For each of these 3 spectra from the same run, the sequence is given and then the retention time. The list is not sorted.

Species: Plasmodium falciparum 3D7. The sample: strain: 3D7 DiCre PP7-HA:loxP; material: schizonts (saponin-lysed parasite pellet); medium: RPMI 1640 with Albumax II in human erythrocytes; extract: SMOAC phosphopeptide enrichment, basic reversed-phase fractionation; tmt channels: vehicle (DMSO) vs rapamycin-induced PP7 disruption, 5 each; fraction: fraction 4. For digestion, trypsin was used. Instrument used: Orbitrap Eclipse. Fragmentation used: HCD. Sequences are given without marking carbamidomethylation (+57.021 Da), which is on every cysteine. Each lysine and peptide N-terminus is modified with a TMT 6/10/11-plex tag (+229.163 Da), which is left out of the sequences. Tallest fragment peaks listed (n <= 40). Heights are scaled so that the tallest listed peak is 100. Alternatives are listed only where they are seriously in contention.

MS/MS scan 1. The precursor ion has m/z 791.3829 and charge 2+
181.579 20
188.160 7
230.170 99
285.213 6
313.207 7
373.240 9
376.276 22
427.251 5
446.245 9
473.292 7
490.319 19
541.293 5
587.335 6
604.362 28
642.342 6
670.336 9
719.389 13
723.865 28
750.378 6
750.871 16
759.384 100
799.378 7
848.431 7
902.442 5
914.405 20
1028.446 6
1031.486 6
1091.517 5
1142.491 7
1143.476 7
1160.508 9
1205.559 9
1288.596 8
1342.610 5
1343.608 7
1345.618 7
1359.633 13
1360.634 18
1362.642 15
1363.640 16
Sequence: M(ox)NNEEDNNK (99%)
Assignments: 230.17 [cleaved tag], 376.28 [y1], 427.25 [b2-64], 473.29 [y2-17], 490.32 [y2], 541.29 [b3-64], 587.34 [y3-17], 604.36 [y3], 670.34 [b4-64], 719.39 [y4], 759.38 [parent-64^2], 799.38 [b5-64], 848.43 [y5], 914.41 [b6-64], 1028.45 [b7-64], 1091.52 [y7], 1142.49 [b8-64], 1205.56 [y8]
tR = 22.5 min

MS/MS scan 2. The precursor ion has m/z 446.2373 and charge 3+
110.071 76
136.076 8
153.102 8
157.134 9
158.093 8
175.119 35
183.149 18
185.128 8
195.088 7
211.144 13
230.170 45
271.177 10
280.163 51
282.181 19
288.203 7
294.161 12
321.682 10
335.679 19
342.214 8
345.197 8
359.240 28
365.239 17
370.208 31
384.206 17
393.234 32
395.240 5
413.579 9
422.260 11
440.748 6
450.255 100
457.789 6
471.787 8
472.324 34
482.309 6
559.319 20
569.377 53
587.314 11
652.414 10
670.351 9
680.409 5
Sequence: YGHT(ph)PLAIR (99%)
Assignments: 110.07 [imm(H)], 136.08 [imm(Y)], 157.13 [LA-28 internal], 158.09 [y1-17], 175.12 [y1], 183.15 [PL-28 internal], 185.13 [LA internal], 195.09 [GH internal], 211.14 [PL internal], 230.17 [cleaved tag], 271.18 [y2-17], 282.18 [PLA internal], 288.20 [y2], 294.16 [b3^2], 335.68 [b4-98^2], 342.21 [y3-17], 359.24 [y3], 365.24 [a1], 384.21 [b5-98^2], 393.23 [b1], 395.24 [y7-98^2], 413.58 [parent-98^3], 422.26 [a2], 440.75 [b6-98^2], 450.26 [b2], 472.32 [y4], 559.32 [a3], 569.38 [y5], 587.31 [b3], 652.41 [y6-98], 670.35 [b4-98]
tR = 49.1 min

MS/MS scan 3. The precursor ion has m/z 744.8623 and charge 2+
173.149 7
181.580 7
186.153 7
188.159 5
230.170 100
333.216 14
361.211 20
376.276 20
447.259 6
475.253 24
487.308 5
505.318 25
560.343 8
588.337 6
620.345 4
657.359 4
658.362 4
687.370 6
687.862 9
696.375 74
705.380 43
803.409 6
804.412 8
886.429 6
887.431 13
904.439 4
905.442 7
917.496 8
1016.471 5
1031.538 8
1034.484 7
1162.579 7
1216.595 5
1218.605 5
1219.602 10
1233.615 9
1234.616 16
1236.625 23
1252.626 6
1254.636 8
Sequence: MNLS(ph)NDEK (99%)
Assignments: 230.17 [cleaved tag], 333.22 [a1], 361.21 [b1], 376.28 [y1], 447.26 [a2], 475.25 [b2], 487.31 [y2-18], 505.32 [y2], 560.34 [a3], 588.34 [b3], 620.35 [y3], 657.36 [b4-98], 803.41 [y5-98], 886.43 [b6-98]
tR = 60.5 min